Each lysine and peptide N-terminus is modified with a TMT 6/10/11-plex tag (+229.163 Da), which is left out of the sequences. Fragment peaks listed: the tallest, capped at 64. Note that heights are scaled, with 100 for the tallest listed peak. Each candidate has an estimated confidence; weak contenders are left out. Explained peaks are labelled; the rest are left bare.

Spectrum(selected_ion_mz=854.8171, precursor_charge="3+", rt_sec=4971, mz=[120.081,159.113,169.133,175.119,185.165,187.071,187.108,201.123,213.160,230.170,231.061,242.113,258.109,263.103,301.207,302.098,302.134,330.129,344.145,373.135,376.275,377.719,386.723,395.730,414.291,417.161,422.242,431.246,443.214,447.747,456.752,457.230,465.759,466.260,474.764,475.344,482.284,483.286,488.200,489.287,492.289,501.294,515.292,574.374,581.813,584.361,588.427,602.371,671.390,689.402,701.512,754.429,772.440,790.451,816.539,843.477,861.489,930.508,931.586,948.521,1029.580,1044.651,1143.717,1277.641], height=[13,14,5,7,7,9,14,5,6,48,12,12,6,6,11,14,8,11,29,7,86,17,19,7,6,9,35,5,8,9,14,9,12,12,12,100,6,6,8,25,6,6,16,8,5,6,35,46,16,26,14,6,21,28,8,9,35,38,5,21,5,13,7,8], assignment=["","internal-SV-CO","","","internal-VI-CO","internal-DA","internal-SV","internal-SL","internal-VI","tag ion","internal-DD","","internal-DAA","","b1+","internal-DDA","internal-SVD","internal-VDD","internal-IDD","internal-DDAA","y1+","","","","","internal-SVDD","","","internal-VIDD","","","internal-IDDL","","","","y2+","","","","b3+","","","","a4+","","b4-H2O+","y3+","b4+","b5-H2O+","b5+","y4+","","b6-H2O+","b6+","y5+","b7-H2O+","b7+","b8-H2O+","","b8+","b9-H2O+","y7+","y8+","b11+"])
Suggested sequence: ATSLSTASVDDAAVIDDLIVK [99%]
Modified residues: only the fixed ones | Molecular formula: C106[13C]8H194N24[15N]2O39 | Calculated mass: 2561.4206 Da | Explained intensity: 76% | From protein: E1 ubiquitin-activating enzyme (KIW84_021777, A0A9D4YDA1) | Position in protein: 870-890 | Neutral mass: 2561.429 Da

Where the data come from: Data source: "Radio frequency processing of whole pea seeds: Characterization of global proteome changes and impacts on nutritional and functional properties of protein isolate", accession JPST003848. Sample organism: Lathyrus oleraceus subsp. oleraceus. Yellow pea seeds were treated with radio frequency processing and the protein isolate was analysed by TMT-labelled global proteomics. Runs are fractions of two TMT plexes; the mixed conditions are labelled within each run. Sample details: material: seed protein isolate. Protein digestion was performed with trypsin. Acquisition: HCD on Q Exactive.